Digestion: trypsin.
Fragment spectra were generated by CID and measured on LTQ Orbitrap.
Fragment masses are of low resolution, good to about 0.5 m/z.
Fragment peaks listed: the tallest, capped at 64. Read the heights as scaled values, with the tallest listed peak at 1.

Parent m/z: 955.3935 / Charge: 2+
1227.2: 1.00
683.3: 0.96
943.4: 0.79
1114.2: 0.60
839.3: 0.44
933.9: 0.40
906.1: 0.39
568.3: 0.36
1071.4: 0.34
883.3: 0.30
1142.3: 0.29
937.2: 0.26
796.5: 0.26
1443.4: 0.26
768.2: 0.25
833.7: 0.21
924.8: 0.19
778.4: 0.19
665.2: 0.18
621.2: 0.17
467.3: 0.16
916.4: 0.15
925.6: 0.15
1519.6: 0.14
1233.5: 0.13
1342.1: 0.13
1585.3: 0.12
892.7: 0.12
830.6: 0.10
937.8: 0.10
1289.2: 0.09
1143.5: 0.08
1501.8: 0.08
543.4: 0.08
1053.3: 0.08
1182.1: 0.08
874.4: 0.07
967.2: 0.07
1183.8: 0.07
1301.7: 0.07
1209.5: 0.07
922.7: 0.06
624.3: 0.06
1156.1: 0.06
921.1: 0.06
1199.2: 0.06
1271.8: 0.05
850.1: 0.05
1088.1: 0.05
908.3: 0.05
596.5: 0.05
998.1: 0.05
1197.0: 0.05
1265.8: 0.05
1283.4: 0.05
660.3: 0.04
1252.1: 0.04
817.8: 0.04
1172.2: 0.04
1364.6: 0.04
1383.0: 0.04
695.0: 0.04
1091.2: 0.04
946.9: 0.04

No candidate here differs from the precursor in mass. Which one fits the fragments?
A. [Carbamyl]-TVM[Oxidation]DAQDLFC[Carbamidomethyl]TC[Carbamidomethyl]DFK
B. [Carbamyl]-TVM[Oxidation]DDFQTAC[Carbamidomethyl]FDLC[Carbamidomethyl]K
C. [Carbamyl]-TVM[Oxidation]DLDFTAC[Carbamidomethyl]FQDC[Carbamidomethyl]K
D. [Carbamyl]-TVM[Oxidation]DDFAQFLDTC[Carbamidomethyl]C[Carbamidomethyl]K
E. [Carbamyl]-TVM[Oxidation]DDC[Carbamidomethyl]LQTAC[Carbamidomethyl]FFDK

The answer is D, [Carbamyl]-TVM[Oxidation]DDFAQFLDTC[Carbamidomethyl]C[Carbamidomethyl]K. The matched b and y ions number 5 for A, 7 for B, 4 for C, 19 for D and 6 for E.

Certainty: highly likely, 90%
Identified fragments: 467.3 y3, 568.3 y4, 621.2 b5, 665.2 y5-H2O, 683.3 y5, 768.2 b6, 796.5 y6, 833.7 y13²⁺, 839.3 b7, 883.3 y14²⁺, 943.4 y7, 967.2 b8, 1053.3 y8-H2O, 1071.4 y8, 1114.2 b9, 1142.3 y9, 1143.5 y9 isotope, 1209.5 b10-H2O, 1227.2 b10, 1289.2 y10, 1443.4 b12, 1519.6 y12